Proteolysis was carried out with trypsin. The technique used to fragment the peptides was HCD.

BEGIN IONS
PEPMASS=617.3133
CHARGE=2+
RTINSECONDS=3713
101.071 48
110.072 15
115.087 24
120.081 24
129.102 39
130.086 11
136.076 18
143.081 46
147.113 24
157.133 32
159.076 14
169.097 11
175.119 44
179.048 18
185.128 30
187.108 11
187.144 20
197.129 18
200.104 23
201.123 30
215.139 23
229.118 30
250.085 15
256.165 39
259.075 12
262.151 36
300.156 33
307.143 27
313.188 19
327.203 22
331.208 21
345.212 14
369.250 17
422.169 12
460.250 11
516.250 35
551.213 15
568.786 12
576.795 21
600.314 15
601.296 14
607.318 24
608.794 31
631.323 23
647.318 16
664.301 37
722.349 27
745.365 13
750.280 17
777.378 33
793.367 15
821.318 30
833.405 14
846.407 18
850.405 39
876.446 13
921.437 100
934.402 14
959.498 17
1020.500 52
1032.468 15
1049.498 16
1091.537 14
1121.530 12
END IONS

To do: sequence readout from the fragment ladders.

Precursor record: m/z 617.3133 | charge 2+ | neutral mass 1232.612 Da.

y series | from C-terminus | start H2O + H+ (19.018):
y1 147.113: +128.095 = K
y2 307.143: +160.030 = C(+57.02)
y3 422.169: +115.026 = D
y4 551.213: +129.044 = E
y5 664.301: +113.088 = L/I
y6 777.378: +113.077 = L/I
y7 876.446: +99.068 = V
y9 1020.500: +144.054 = tentatively G + S, order unknown
y10 1091.537: +71.037 = A
Delta (MH+ - last y): 142.08 = perhaps A + A

Partial sequence: <142.08>A<144.054>VLLEDC[+57.0215]K. Each L may be isoleucine.

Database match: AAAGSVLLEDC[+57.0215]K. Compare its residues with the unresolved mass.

- AA: calculated 142.074, observed 142.08
- GS: calculated 144.053, observed 144.054
Its calculated mass is 1232.607 Da, and the precursor gives 1232.612.

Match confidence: almost certain
Marked peaks:
a2 115.087
y1-H2O 129.102
y1-NH3 130.086
b2 143.081
y1 147.113
int(AAG) 200.104
y2 307.143
y3 422.169
y4 551.213
p-NH3²⁺ 608.794
y5 664.301
y6 777.378
y7 876.446
y9 1020.500
y10 1091.537